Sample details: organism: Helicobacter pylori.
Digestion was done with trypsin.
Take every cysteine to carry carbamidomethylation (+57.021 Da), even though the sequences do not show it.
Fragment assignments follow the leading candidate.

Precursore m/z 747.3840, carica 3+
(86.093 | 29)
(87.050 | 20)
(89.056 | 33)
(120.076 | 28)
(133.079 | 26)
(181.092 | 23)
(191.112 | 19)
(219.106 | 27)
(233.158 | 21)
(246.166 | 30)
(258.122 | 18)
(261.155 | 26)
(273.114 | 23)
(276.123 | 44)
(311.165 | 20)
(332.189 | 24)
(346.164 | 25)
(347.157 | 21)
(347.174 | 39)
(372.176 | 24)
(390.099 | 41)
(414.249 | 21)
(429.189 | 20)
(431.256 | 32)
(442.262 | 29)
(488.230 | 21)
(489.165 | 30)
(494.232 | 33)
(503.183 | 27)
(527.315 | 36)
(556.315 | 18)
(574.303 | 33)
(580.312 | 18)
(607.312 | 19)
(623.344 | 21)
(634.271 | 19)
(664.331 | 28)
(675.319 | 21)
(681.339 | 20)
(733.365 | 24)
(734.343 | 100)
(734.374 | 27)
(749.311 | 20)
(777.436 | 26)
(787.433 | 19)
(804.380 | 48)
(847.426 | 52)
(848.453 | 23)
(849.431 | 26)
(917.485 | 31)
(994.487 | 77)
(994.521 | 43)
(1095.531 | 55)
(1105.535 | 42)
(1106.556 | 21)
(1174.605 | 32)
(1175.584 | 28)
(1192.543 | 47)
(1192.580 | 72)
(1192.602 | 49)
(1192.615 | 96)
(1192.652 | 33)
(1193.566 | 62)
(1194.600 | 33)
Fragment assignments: L/I immonium 86.093 | b3 347.174 | y4-H2O 442.262 | b4 494.232 | int ICND 503.183 | y5-H2O 556.315 | y5 574.303 | b5 607.312 | b6 664.331 | y6 734.343 | b7 777.436 | y7 847.426 | b9-H2O 917.485 | y8 994.487 | y9 1095.531 | y10-H2O 1174.605 | y10-NH3 1175.584 | y10 1192.602
Candidates:
#1 AFQFLGLSALPTFICNDVVK (highly likely)
Mods: only the fixed ones; Chemical formula: C105H162N24O28S; Share of listed intensity explained: 34%; Bond coverage: 11 of 19; Order taken from the database: A1-Q3, S8-L10, N16-K20